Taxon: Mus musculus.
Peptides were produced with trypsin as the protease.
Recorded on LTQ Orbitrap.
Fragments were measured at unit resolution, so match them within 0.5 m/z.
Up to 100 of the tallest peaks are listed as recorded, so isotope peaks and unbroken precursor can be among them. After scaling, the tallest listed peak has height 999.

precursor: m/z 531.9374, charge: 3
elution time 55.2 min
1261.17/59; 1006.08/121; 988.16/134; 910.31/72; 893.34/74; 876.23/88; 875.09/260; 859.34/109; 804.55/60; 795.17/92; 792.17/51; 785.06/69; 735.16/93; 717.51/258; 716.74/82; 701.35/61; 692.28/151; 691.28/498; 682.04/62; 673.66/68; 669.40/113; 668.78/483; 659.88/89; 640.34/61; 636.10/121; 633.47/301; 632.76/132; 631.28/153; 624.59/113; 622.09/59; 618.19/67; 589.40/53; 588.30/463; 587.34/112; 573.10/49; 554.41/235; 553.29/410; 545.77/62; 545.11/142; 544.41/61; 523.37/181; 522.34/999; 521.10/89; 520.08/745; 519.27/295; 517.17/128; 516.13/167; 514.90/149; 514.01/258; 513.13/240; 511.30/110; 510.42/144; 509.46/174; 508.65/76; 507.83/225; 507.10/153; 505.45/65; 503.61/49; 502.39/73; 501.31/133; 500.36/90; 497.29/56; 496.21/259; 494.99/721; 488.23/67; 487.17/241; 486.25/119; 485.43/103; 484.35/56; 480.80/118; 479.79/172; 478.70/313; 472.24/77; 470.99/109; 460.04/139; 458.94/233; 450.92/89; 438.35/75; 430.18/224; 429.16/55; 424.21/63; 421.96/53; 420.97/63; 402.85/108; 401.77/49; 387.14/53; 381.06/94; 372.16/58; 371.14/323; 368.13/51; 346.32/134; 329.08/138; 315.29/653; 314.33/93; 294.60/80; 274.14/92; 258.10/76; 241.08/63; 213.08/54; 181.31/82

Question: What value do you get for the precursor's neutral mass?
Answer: 1592.790 Da, calculated as (m/z − 1.00728) × 3.

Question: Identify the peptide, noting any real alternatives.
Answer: {"C(cam)PAC(cam)FVGTITGDK(+6)R(+6)": 0.99}

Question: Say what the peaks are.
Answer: b9-18^2 = 494.99; y2 = 315.29; y12^2 = 668.78; y5 = 588.30; y10^2 = 553.29; y13^3 = 478.70; y11^2 = 633.47; y13^2 = 717.51; y4 = 487.17; y3 = 430.18; b12-18^2 = 631.28; b3 = 329.08; b5 = 636.10; y8 = 859.34; b4-18 or y9-18^2 = 470.99; b6 = 735.16; y1 = 181.31; y5^2 = 294.60; b2 = 258.10; b8 = 893.34; b5-18 = 618.19; y4 13C = 488.23; b12^2 = 640.34; y6 = 701.35; y5 13C = 589.40; b7 = 792.17; y7^2 = 401.77

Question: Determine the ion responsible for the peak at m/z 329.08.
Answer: Identity of m/z 329.08: b3 - the first 3 residues (CPA), charge 1+.